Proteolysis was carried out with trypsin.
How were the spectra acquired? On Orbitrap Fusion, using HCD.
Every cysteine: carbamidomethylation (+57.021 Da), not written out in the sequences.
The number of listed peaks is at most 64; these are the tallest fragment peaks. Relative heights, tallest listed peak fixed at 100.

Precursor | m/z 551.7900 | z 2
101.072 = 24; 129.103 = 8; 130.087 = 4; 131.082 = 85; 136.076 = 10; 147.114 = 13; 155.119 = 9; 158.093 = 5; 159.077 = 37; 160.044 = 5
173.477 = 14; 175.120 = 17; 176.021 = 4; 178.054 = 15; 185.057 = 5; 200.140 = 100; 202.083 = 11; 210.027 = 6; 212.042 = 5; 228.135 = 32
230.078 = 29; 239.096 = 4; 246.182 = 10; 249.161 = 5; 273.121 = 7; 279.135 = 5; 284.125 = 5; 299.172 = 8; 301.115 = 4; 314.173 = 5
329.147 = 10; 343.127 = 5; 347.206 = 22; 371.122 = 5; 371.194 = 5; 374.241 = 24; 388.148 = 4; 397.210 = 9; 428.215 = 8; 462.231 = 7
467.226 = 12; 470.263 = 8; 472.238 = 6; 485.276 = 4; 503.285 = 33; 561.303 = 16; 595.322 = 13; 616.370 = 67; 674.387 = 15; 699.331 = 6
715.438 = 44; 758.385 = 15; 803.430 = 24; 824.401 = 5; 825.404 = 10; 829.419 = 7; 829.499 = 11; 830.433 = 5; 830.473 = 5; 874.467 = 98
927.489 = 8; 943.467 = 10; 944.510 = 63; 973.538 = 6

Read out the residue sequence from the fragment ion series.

Precursor neutral mass is 1101.565 Da (m/z 551.7900, charge state 2+).

Reading from the C-terminal end, the y series starts at water plus a proton (19.018):
y1 147.114: +128.096 = K
y2 246.182: +99.068 = V
y(n) 374.241: +128.059 = a gap (could be Q, or A + G, in either order)
y(n) 503.285: +129.044 = E
y(n) 616.370: +113.085 = L/I
y(n) 715.438: +99.068 = V
y(n) 830.473: +115.035 = a gap consistent with D
y(n) 944.510: +114.037 = N
Beyond the last y ion, up to the whole peptide (MH+): 158.06 = a gap (could be A + S, or G + T, in either order)

b ladder, starting at 1.007 for a proton, read from the N-terminus:
b2 159.077: +158.070 = a gap (could be A + S, or G + T, in either order)
b3 273.121: +114.044 = N
b4 388.148: +115.027 = a gap consistent with D

Reading, N- to C-terminus: {158.070}N{115.027}VLE{128.059}VK (unresolved stretches are given as masses). Any L could be I.

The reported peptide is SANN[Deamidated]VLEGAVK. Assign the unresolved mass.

The gap of 158.070 is SA, calculated 158.069.
The gap of 115.027 is N[Deamidated], calculated 115.027.
The gap of 128.059 is GA, calculated 128.059.
Calculated mass 1101.567 Da; observed 1101.565 Da.

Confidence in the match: 0.98
Fragment annotation: 147.114 [y1], 246.182 [y2], 374.241 [y4], 503.285 [y5], 616.370 [y6], 715.438 [y7], 830.473 [y8], 944.510 [y9], 159.077 [b2], 273.121 [b3], 388.148 [b4], 129.103 [y1-H2O], 130.087 [y1-NH3], 485.276 [y5-H2O], 927.489 [y9-NH3], 371.122 [b4-NH3], 131.082 [a2], 228.135 [internal-GAV], 301.115 [internal-ANN[Deamidated]], 329.147 [internal-NN[Deamidated]V], 371.194 [internal-LEGA]